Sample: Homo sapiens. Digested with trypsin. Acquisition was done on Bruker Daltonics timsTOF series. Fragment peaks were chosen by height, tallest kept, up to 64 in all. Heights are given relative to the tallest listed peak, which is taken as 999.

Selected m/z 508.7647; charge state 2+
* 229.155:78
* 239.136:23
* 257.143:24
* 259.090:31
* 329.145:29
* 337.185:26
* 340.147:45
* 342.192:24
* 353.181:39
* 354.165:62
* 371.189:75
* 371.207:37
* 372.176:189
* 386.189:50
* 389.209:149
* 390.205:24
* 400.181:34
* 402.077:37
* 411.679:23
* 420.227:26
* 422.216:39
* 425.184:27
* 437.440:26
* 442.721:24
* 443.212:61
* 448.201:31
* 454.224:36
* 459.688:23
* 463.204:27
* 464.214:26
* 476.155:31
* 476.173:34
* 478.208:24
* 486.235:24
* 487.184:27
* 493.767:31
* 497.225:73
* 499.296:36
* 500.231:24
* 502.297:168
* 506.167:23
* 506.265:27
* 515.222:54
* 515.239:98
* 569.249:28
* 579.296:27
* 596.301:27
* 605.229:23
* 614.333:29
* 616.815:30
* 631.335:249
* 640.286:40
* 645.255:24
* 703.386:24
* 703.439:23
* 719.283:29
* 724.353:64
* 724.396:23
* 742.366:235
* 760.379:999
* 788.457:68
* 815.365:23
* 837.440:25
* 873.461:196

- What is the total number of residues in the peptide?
  Residues: 8.

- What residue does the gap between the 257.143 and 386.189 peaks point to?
  A difference of 129.046 is observed; it matches glutamate (E), residue mass 129.043.

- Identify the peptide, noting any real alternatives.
  [Acetyl]-TIEELQNK
Probability correct: 85%

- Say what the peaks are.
  * 229.155 = a2
* 239.136 = b2-H2O
* 257.143 = b2
* 259.090 = int(EE)
* 353.181 = int(ELQ-H2O)
* 371.189 = int(ELQ)
* 372.176 = y6-NH3++
* 386.189 = b3
* 389.209 = y3
* 497.225 = b4-H2O
* 500.231 = int(EELQ)
* 502.297 = y4
* 515.239 = b4
* 631.335 = y5
* 742.366 = y6-H2O
* 760.379 = y6
* 873.461 = y7